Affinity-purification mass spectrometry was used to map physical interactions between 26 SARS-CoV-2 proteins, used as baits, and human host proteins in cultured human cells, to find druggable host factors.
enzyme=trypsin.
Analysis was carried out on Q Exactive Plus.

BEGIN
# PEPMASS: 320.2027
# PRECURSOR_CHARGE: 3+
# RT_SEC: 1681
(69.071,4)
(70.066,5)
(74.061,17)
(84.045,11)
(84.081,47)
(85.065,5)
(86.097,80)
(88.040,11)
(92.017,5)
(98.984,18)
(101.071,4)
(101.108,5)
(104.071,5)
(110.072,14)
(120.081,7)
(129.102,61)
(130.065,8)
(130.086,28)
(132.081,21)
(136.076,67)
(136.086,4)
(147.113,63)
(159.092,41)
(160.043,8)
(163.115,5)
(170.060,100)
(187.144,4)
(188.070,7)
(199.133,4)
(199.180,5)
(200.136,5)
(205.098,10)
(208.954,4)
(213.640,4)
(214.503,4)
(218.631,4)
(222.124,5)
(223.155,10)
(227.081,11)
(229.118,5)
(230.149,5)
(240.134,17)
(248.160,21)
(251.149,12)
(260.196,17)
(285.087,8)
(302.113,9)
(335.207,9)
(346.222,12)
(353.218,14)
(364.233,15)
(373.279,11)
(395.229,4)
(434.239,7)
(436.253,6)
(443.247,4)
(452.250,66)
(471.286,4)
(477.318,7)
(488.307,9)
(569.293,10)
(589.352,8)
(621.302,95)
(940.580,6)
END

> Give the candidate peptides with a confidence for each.
QKLTDLIK [98%]

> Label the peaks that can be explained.
147.113 -> y1 | 74.061 -> y1^2 | 260.196 -> y2 | 373.279 -> y3 | 187.144 -> y3^2 | 488.307 -> y4 | 589.352 -> y5 | 471.286 -> b4 | 129.102 -> y1-H2O | 130.086 -> y1-NH3 | 240.134 -> b2-NH3 | 120.081 -> b2-H2O^2 | 353.218 -> b3-NH3 | 569.293 -> b5-NH3 | 101.071 -> a1 | 443.247 -> internal LTDL | 84.045 -> imm Q-NH3 | 84.081 -> imm K-NH3 | 86.097 -> imm L/I | 88.040 -> imm D | 101.108 -> imm K

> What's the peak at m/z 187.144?
m/z 187.144: y3^2, the last 3 residues (LIK), charge 2+.

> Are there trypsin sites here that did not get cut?
Yes, 1: after K2.

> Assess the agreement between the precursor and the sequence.
Compared with the calculated m/z (320.2026), the error amounts to +0.4 ppm.